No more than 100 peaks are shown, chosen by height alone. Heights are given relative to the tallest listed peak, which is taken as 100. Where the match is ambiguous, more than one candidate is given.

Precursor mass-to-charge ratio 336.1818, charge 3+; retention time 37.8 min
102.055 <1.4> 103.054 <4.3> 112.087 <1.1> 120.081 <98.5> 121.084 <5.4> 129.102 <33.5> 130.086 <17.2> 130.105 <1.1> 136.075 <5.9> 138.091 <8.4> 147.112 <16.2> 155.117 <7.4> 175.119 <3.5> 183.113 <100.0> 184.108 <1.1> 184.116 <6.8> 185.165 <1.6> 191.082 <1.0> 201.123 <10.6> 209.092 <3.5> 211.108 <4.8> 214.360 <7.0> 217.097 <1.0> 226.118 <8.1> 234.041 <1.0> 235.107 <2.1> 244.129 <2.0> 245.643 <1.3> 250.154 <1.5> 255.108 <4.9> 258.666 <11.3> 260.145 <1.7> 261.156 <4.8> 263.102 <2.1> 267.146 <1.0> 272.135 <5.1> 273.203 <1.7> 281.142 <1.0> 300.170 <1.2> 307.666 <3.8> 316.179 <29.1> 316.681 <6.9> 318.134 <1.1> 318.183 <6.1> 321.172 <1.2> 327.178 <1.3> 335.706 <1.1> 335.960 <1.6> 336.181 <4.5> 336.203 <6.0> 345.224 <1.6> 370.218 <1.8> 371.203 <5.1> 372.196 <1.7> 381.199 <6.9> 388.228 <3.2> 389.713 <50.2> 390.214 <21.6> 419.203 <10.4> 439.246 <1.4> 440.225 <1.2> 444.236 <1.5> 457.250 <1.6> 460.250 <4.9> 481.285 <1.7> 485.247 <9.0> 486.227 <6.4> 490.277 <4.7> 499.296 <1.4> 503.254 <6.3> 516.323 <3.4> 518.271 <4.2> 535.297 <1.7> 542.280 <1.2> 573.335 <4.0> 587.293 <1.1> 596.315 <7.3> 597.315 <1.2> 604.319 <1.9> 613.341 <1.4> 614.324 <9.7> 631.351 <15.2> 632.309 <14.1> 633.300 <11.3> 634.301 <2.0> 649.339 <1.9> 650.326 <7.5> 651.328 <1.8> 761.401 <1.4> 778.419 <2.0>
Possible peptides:
1) EVFDRVNK: firm
Molecular formula: C44H71N13O14
Calculated mass: 1005.5243 Da
Share of listed intensity explained: 59%
Bond coverage: 6 of 7
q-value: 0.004
Protein's organism: Stylophora pistillata
Neutral mass: 1005.524 Da
Order not shown by the fragments: R5-V6
Fragment matches:
mz,ion
120.08,Imm-F
389.71,y6++
129.10,y1-H2O
316.18,y5++
390.21,y6++ iso1
130.09,y1-NH3
147.11,y1
631.35,y5
258.67,y4++
201.12,a2
419.20,internal FDR
614.32,y5-NH3
485.25,internal DRVN
316.68,y5++ iso1
381.20,y6-NH3++
121.08,Imm-F iso1
371.20,internal DRV
272.14,internal DR
261.16,y2
211.11,b2-H2O
336.18,precursor+++
518.27,internal VFDR
307.67,y5-NH3++
516.32,y4
263.10,internal FD
235.11,internal FD-CO
244.13,y2-NH3
778.42,y6
370.22,internal RVN
260.15,y6+++
250.15,y4-NH3++
102.06,a1
439.25,y7++
613.34,y5-H2O
499.30,y4-NH3
130.11,y1-H2O iso1
112.09,Imm-R-NH3

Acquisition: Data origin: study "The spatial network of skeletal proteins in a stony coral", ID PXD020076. Sample origin: Stylophora pistillata. Sample conditions: material: skeleton (cleaned skeletal powder); treatment: BS3 cross-linking; extract: EDTA-soluble skeletal organic matrix. The digesting enzyme was trypsin. For these measurements the instrument was Q Exactive HF.